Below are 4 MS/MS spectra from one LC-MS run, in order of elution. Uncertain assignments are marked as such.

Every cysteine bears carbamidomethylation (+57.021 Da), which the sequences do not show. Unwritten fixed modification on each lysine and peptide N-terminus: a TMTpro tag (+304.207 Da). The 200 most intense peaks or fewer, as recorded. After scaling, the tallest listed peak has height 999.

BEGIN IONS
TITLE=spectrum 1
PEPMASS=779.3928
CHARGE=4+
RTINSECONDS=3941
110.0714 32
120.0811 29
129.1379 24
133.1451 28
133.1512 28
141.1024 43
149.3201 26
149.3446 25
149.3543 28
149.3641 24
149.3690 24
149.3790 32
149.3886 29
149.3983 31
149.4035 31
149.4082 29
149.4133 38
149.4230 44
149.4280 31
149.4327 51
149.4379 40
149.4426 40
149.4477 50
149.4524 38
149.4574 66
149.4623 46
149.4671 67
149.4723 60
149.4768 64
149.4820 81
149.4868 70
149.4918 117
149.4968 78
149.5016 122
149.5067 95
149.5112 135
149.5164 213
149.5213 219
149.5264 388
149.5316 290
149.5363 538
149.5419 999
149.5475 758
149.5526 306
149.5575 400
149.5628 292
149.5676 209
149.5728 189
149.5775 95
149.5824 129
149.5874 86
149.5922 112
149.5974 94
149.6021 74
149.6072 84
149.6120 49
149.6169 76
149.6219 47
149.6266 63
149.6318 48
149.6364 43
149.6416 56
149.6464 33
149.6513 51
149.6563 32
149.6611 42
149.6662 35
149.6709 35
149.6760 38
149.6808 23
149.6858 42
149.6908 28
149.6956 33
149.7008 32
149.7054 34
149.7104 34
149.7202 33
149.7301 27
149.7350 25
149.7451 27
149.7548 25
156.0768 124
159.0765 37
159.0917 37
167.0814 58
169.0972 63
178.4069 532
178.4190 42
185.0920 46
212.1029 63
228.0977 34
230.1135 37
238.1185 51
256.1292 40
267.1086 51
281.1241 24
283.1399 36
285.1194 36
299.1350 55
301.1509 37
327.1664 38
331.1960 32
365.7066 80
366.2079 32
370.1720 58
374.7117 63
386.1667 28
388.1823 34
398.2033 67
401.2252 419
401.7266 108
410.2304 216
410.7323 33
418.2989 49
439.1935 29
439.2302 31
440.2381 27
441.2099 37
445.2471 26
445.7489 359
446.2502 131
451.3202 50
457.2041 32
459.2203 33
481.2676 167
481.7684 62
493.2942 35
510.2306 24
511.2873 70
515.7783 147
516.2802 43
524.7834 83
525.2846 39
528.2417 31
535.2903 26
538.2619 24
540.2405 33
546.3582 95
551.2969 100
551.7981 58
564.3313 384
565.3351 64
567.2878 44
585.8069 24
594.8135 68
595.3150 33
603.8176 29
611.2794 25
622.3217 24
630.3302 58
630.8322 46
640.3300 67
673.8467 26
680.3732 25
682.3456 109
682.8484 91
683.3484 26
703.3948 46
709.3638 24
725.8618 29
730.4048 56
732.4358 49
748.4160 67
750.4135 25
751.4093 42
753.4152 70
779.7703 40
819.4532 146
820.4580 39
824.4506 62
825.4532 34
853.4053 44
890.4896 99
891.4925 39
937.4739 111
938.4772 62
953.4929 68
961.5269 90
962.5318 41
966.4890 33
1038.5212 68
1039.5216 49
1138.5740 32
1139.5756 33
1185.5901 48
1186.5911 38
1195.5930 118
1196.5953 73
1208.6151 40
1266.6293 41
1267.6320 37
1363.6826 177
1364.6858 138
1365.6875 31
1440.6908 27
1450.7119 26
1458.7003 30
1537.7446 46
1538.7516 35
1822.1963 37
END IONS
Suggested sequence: STAPSAAASASASAAASSPAGGGAEALELLEH [99%]
Fragment assignments: 110.0714 -> imm H; 129.1379 -> reporter ion; 133.1451 -> reporter ion; 133.1512 -> reporter ion; 156.0768 -> y1; 267.1086 -> y2-H2O; 285.1194 -> y2; 398.2033 -> y3; 493.2942 -> b2; 511.2873 -> y4; 564.3313 -> b3; 565.3351 -> b3 13C; 622.3217 -> y5-H2O; 640.3300 -> y5; 682.3456 -> y14²⁺; 682.8484 -> y14²⁺ 13C; 683.3484 -> y14²⁺ 13C2; 725.8618 -> y15²⁺; 730.4048 -> b5-H2O; 748.4160 -> b5; 753.4152 -> y6; 819.4532 -> b6; 820.4580 -> b6 13C; 824.4506 -> y7; 825.4532 -> y7 13C; 890.4896 -> b7; 891.4925 -> b7 13C; 953.4929 -> y8; 961.5269 -> b8; 962.5318 -> b8 13C; 1138.5740 -> y11; 1139.5756 -> y11 13C; 1195.5930 -> y12; 1196.5953 -> y12 13C; 1266.6293 -> y13; 1267.6320 -> y13 13C; 1363.6826 -> y14; 1364.6858 -> y14 13C; 1365.6875 -> y14 13C2; 1450.7119 -> y15; 1537.7446 -> y16; 1538.7516 -> y16 13C

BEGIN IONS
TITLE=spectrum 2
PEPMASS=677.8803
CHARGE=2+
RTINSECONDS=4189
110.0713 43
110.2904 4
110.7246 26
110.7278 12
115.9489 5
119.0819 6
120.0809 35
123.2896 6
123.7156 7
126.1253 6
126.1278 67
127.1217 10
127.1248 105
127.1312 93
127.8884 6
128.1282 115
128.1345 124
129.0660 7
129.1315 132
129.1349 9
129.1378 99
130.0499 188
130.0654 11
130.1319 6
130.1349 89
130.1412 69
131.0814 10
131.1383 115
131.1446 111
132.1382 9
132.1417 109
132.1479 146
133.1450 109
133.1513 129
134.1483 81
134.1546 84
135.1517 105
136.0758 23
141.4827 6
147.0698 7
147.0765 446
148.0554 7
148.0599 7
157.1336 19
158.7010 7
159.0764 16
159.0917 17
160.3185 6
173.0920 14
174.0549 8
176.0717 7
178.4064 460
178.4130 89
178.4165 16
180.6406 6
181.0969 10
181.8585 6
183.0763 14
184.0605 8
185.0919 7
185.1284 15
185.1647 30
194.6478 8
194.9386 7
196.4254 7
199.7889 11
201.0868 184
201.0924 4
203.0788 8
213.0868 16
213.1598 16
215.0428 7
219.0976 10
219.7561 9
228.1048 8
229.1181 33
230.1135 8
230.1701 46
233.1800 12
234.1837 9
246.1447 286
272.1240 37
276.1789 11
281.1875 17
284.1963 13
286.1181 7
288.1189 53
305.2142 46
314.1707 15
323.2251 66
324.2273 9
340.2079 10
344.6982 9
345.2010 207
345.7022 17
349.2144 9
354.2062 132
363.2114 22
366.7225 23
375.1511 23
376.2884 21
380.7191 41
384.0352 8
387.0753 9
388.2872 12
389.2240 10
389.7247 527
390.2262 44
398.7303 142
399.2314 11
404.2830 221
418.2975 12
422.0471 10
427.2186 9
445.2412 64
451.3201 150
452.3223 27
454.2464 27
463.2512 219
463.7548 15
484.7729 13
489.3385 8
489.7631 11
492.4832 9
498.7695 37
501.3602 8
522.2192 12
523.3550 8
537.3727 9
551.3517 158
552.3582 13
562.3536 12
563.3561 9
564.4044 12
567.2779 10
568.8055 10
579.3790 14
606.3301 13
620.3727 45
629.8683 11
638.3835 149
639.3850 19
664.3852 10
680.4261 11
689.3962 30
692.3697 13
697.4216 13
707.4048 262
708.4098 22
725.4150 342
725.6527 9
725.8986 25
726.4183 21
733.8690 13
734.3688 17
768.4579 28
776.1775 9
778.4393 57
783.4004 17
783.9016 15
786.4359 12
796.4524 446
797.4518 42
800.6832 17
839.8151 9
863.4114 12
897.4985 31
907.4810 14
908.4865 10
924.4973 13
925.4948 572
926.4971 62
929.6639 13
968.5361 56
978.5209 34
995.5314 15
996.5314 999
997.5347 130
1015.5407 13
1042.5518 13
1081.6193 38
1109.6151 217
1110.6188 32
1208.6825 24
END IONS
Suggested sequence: VFSSAEALVQ [99%]
Fragment assignments: 120.0809 -> imm F; 126.1253 -> reporter ion; 126.1278 -> reporter ion; 127.1217 -> reporter ion; 127.1248 -> reporter ion; 127.1312 -> reporter ion; 128.1282 -> reporter ion; 128.1345 -> reporter ion; 129.0660 -> y1-H2O; 129.1315 -> reporter ion; 129.1349 -> reporter ion; 129.1378 -> reporter ion; 130.1319 -> reporter ion; 130.1349 -> reporter ion; 130.1412 -> reporter ion; 131.0814 -> internal SA-CO; 131.1383 -> reporter ion; 131.1446 -> reporter ion; 132.1382 -> reporter ion; 132.1417 -> reporter ion; 132.1479 -> reporter ion; 133.1450 -> reporter ion; 133.1513 -> reporter ion; 134.1483 -> reporter ion; 134.1546 -> reporter ion; 135.1517 -> reporter ion; 147.0765 -> y1; 157.1336 -> internal AL-CO; 159.0764 -> internal SA; 173.0920 -> internal AE-CO; 183.0763 -> internal AE-H2O; 185.1284 -> internal AL; 185.1647 -> internal LV-CO; 201.0868 -> internal AE; 213.1598 -> internal LV; 229.1181 -> y2-NH3; 246.1447 -> y2; 272.1240 -> internal AEA; 284.1963 -> internal ALV; 288.1189 -> internal SAE; 305.2142 -> tag ion; 314.1707 -> internal EAL; 375.1511 -> internal SSAE; 376.2884 -> a1; 404.2830 -> b1; 523.3550 -> a2; 551.3517 -> b2; 552.3582 -> b2 13C; 620.3727 -> b3-H2O; 638.3835 -> b3; 639.3850 -> b3 13C; 697.4216 -> a4; 707.4048 -> b4-H2O; 708.4098 -> b4-H2O 13C; 725.4150 -> b4; 726.4183 -> b4 13C; 768.4579 -> a5; 778.4393 -> b5-H2O; 796.4524 -> b5; 797.4518 -> b5 13C; 897.4985 -> a6; 907.4810 -> b6-H2O; 908.4865 -> b6-H2O 13C; 925.4948 -> b6; 926.4971 -> b6 13C; 968.5361 -> a7; 978.5209 -> b7-H2O; 996.5314 -> b7; 997.5347 -> b7 13C; 1081.6193 -> a8; 1109.6151 -> b8; 1110.6188 -> b8 13C; 1208.6825 -> b9

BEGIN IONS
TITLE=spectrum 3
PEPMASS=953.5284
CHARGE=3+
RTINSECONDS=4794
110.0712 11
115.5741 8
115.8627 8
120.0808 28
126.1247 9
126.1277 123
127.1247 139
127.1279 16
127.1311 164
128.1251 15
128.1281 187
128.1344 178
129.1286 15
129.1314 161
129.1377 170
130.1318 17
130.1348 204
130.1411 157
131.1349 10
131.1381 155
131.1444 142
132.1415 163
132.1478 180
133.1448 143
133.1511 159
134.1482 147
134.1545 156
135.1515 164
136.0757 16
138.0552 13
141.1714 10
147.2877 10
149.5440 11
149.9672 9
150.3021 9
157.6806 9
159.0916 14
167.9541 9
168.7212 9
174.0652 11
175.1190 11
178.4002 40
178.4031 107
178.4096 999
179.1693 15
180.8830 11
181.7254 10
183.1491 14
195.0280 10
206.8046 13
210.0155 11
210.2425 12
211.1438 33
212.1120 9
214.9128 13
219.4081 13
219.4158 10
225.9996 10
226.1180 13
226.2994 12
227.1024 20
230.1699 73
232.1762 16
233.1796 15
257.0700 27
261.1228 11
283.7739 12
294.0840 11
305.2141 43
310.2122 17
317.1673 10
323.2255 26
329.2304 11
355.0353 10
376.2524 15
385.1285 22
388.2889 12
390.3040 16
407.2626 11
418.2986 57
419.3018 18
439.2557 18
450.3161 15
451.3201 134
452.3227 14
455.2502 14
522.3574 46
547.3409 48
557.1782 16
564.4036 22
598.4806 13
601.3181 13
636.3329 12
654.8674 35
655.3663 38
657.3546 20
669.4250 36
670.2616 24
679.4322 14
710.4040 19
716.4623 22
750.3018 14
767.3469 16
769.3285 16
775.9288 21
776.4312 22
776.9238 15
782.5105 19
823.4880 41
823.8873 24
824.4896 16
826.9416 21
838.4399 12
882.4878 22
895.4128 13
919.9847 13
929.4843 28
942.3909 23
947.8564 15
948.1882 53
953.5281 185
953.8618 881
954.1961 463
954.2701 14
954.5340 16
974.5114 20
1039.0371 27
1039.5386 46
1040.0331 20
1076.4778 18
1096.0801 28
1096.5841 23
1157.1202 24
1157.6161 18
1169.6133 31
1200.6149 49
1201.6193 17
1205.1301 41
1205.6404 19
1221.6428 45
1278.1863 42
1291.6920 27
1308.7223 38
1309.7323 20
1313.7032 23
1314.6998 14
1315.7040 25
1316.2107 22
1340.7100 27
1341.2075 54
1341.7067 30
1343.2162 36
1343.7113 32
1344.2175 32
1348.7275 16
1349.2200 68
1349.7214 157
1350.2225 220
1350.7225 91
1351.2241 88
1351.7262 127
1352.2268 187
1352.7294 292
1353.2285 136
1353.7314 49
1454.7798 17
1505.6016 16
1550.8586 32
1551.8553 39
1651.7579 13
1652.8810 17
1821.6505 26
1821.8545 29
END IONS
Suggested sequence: LEYLSQNRPPPNAYELFAK [99%]
Fragment assignments: 120.0808 -> imm F; 126.1247 -> reporter ion; 126.1277 -> reporter ion; 127.1247 -> reporter ion; 127.1279 -> reporter ion; 127.1311 -> reporter ion; 128.1251 -> reporter ion; 128.1281 -> reporter ion; 128.1344 -> reporter ion; 129.1286 -> reporter ion; 129.1314 -> reporter ion; 129.1377 -> reporter ion; 130.1318 -> reporter ion; 130.1348 -> reporter ion; 130.1411 -> reporter ion; 131.1349 -> reporter ion; 131.1381 -> reporter ion; 131.1444 -> reporter ion; 132.1415 -> reporter ion; 132.1478 -> reporter ion; 133.1448 -> reporter ion; 133.1511 -> reporter ion; 134.1482 -> reporter ion; 134.1545 -> reporter ion; 135.1515 -> reporter ion; 136.0757 -> imm Y; 305.2141 -> tag ion; 390.3040 -> a1; 418.2986 -> b1; 419.3018 -> b1 13C; 451.3201 -> y1; 452.3227 -> y1 13C; 522.3574 -> y2; 547.3409 -> b2; 654.8674 -> b8²⁺; 655.3663 -> b8²⁺ 13C; 669.4250 -> y3; 710.4040 -> b3; 775.9288 -> y11²⁺; 776.4312 -> y11²⁺ 13C; 782.5105 -> y4; 823.4880 -> b4; 824.4896 -> b4 13C; 947.8564 -> prec-NH3³⁺; 953.5281 -> prec³⁺; 974.5114 -> b14²⁺; 1039.0371 -> b15²⁺; 1039.5386 -> b15²⁺ 13C; 1040.0331 -> b15²⁺ 13C2; 1291.6920 -> b8-NH3; 1308.7223 -> b8; 1309.7323 -> b8 13C; 1550.8586 -> y11; 1551.8553 -> y11 13C

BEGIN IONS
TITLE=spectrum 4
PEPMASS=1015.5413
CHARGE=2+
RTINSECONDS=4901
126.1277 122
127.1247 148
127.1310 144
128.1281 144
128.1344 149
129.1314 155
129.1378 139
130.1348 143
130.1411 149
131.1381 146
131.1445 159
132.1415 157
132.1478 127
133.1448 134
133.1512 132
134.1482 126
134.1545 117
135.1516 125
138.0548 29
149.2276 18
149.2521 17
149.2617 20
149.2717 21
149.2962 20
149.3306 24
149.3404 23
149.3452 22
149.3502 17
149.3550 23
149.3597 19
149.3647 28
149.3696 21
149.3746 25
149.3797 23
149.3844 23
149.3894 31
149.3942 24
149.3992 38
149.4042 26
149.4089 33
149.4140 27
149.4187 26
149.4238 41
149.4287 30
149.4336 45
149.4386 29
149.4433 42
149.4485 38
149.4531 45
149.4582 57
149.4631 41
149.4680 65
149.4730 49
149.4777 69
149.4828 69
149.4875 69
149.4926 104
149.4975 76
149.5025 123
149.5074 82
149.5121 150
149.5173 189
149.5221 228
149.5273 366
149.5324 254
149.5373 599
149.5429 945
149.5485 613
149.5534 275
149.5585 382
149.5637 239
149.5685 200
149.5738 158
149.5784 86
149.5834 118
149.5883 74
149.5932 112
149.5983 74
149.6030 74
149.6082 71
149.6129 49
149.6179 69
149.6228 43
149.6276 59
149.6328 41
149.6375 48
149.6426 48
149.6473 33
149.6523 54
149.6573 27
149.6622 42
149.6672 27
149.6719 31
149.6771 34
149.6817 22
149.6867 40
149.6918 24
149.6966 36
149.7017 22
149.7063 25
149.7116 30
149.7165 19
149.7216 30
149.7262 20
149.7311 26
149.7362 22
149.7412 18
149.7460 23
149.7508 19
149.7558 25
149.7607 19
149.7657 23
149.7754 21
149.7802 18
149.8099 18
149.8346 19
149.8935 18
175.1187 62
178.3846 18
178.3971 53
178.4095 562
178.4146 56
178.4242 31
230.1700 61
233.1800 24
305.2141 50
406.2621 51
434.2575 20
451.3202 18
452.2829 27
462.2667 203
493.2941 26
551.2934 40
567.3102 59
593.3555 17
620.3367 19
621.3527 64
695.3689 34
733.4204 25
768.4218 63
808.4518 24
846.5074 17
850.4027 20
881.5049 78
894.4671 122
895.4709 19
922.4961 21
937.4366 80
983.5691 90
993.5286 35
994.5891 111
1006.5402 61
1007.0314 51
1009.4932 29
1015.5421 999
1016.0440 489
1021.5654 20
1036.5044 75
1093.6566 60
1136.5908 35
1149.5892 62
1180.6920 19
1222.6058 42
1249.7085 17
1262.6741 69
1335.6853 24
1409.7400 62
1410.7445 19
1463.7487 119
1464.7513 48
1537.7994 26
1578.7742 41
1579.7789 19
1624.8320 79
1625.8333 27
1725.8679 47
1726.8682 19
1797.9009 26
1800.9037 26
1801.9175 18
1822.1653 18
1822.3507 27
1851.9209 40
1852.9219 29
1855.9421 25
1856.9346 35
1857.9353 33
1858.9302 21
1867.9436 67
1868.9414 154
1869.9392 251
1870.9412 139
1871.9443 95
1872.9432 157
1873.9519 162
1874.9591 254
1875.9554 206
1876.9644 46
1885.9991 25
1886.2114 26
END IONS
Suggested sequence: TSQFLLVSSWDTSVR [75%]
Fragment assignments: 126.1277 -> reporter ion; 127.1247 -> reporter ion; 127.1310 -> reporter ion; 128.1281 -> reporter ion; 128.1344 -> reporter ion; 129.1314 -> reporter ion; 129.1378 -> reporter ion; 130.1348 -> reporter ion; 130.1411 -> reporter ion; 131.1381 -> reporter ion; 131.1445 -> reporter ion; 132.1415 -> reporter ion; 132.1478 -> reporter ion; 133.1448 -> reporter ion; 133.1512 -> reporter ion; 134.1482 -> reporter ion; 134.1545 -> reporter ion; 135.1516 -> reporter ion; 175.1187 -> y1; 305.2141 -> tag ion; 406.2621 -> b1; 462.2667 -> y4; 493.2941 -> b2; 593.3555 -> a3; 621.3527 -> b3; 768.4218 -> b4; 850.4027 -> y7; 881.5049 -> b5; 937.4366 -> y8; 994.5891 -> b6; 1006.5402 -> prec-H2O²⁺; 1015.5421 -> prec²⁺; 1016.0440 -> prec²⁺ 13C; 1036.5044 -> y9; 1093.6566 -> b7; 1149.5892 -> y10; 1180.6920 -> b8; 1249.7085 -> b9-H2O; 1262.6741 -> y11; 1409.7400 -> y12; 1410.7445 -> y12 13C; 1537.7994 -> y13; 1624.8320 -> y14; 1625.8333 -> y14 13C

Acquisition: Organism of origin: Homo sapiens. Conditions of this sample: strain: HCT116; material: cell lysate; extract: soluble fraction after 48-58 °C heat gradient; multiplexed treatments: water control, O-acetyl-ADP-ribose, ADP-ribose, nicotinamide, NAD, AMP (1 mM each). Cleaved with trypsin. Instrument used: Orbitrap Fusion Lumos. Fragmentation used: HCD.